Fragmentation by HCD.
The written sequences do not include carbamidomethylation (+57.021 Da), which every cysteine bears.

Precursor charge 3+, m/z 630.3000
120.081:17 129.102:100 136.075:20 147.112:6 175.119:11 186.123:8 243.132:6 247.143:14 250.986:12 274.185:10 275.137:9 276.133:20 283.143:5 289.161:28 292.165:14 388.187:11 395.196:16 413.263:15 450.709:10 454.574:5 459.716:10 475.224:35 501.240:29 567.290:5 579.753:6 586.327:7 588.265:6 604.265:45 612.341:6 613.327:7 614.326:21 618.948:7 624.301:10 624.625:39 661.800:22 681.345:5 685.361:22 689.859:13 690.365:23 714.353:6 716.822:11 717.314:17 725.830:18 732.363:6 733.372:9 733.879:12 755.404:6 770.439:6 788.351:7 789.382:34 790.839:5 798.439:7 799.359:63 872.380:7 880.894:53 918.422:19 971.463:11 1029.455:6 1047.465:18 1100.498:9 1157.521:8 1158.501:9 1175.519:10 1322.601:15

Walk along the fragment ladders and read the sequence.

The precursor ion at m/z 630.3000 carries charge 3+, so its neutral mass is 1887.878 Da.

y series (read from the C-terminus; start 19.018, water plus a proton):
y1 175.119: +156.101 = R
y2 289.161: +114.042 = N
y(n) 475.224: +186.063 = a gap (could be W, or A + D, or E + G, in either order)
y(n) 604.265: +129.041 = E
y(n) 732.363: +128.098 = K
y(n) 789.382: +57.019 = G
y(n) 918.422: +129.040 = E
y(n) 1047.465: +129.043 = E
y(n) 1175.519: +128.054 = Q
y(n) 1322.601: +147.082 = F
MH+ minus the last y ion: 566.28 = residues not identified by this step

b series, reading in from the N-terminus, initial value a proton (1.007):
b2 292.165: +291.158 = a gap (could be K + Y, in either order)
b4 567.290: +275.125 = a gap (could be F + Q, or K + M(+15.99), in either order)
b5 714.353: +147.063 = F
b7 971.463: +257.110 = a gap (could be A + W, or E + Q, in either order)
b8 1100.498: +129.035 = E
b9 1157.521: +57.023 = G

The steps fix (291.158 Da)(275.125 Da)FQEEGKE(186.063 Da)NR, where a mass stands for residues that they leave open.

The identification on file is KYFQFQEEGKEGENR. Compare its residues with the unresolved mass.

- KY: calculated 291.158, observed 291.158
- FQ: calculated 275.127, observed 275.125
- GE: calculated 186.064, observed 186.063
Whole peptide: calculated 1887.875 Da, measured 1887.878.

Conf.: almost certain
Assignments: 175.119 y1 | 289.161 y2 | 475.224 y4 | 604.265 y5 | 732.363 y6 | 789.382 y7 | 395.196 y7++ | 918.422 y8 | 459.716 y8++ | 1047.465 y9 | 1175.519 y10 | 588.265 y10++ | 1322.601 y11 | 661.800 y11++ | 725.830 y12++ | 799.359 y13++ | 880.894 y14++ | 292.165 b2 | 567.290 b4 | 714.353 b5 | 971.463 b7 | 1100.498 b8 | 1157.521 b9 | 450.709 y8-H2O++ | 1029.455 y9-H2O | 1158.501 y10-NH3 | 579.753 y10-NH3++ | 716.822 y12-H2O++ | 717.314 y12-NH3++ | 872.380 y14-NH3++ | 275.137 b2-NH3 | 624.625 parent-NH3+++ | 186.123 internal GK | 276.133 internal FQ | 120.081 imm. F | 136.075 imm. Y